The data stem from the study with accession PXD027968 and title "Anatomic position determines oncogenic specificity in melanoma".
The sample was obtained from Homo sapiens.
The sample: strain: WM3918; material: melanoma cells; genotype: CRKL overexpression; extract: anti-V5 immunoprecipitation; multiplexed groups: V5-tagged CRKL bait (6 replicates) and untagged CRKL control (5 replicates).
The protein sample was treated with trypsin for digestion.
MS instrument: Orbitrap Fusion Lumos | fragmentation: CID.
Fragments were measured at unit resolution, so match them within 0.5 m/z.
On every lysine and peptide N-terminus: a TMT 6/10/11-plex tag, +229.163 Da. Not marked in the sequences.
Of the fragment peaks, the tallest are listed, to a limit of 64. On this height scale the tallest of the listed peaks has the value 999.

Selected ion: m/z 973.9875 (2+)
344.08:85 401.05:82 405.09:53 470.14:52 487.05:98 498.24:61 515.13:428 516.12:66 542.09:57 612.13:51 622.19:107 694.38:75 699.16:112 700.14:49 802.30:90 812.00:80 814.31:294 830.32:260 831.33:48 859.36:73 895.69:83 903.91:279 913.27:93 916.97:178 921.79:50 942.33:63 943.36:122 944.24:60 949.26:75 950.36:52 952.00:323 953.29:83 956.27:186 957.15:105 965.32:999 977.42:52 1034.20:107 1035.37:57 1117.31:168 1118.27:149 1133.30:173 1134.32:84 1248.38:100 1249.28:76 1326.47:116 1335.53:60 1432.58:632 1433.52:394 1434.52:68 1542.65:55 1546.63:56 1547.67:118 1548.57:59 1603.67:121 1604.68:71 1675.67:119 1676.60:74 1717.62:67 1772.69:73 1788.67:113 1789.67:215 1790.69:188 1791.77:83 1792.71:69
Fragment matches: [(344.08, "b1"), (401.05, "b2"), (487.05, "a3"), (498.24, "b3-NH3"), (515.13, "b3"), (516.12, "b3 13C"), (542.09, "y5"), (612.13, "b4"), (699.16, "b5"), (700.14, "b5 13C"), (802.30, "a6 or y16^2"), (814.31, "y8"), (830.32, "b6"), (831.33, "b6 13C"), (913.27, "y9"), (949.26, "a7"), (953.29, "y10-NH3"), (965.32, "precursor-H2O^2"), (977.42, "b7"), (1117.31, "y11"), (1118.27, "y11 13C"), (1133.30, "b9"), (1134.32, "b9 13C"), (1248.38, "y12"), (1249.28, "y12 13C"), (1335.53, "y13"), (1432.58, "y14"), (1433.52, "y14 13C"), (1546.63, "y15"), (1547.67, "b14"), (1548.57, "b14 13C"), (1603.67, "y16"), (1604.68, "y16 13C"), (1675.67, "b15"), (1676.60, "b15 13C"), (1772.69, "b16")]
Suggested sequence: NGNPSMFGVGNTAAQPR
Probability correct: 99%
Mods: only the fixed ones | Precursor error: -1.4 ppm | Share of listed intensity explained: 65% | Backbone bonds with an ion: 13 of 16 | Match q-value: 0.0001 | Protein match: Trinucleotide repeat-containing gene 6A protein (TNRC6A, Q8NDV7) | Measured neutral mass: 1945.960 Da | Order not fixed by the main ion series: G10-T12